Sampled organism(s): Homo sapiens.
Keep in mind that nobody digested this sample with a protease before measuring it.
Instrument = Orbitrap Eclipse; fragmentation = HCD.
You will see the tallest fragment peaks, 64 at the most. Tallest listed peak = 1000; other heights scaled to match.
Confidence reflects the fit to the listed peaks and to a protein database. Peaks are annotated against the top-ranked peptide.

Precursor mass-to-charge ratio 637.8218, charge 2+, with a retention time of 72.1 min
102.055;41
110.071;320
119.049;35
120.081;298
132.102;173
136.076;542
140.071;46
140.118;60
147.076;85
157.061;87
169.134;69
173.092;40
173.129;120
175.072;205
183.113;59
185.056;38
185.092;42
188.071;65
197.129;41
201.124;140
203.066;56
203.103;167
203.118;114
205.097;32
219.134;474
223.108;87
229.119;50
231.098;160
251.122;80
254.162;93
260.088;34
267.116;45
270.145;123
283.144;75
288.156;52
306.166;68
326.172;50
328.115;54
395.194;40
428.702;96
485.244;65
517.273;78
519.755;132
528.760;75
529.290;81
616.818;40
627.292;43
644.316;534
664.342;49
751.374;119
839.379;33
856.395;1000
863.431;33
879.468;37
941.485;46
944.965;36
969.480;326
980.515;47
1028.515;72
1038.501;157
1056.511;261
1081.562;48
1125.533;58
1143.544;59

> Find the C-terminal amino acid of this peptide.
L/I, leucine or isoleucine.

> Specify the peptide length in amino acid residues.
Length: 11 residues.

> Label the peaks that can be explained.
- y1 +L, 132.102
- y2 +S, 219.134
- y3 +S, 306.166
- b2 +RP, 254.162
- b4 +FQ, 529.290
- b5 +D, 644.316
- b7 +PD, 856.395
- b7^2, 428.702
- b8 +L, 969.480
- b8^2, 485.244
- b9 +S, 1056.511
- b9^2, 528.760
- b10 +S, 1143.544
- y2-H2O, 201.124
- y3-H2O, 288.156
- b5-NH3, 627.292
- b9-H2O, 1038.501
- b9-H2O^2, 519.755
- b10-H2O, 1125.533
- a8, 941.485
- a9, 1028.515
- internal-SS-CO, 147.076
- internal-SS-H2O, 157.061
- internal-SS, 175.072
- internal-DL, 229.119
- internal-PDL, 326.172
- internal-DPD, 328.115
- F immonium, 120.081

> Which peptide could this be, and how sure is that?
RPFQDPDLSSL, 0.99

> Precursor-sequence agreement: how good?
m/z calculated: 637.8224. Resulting error: -1.0 ppm.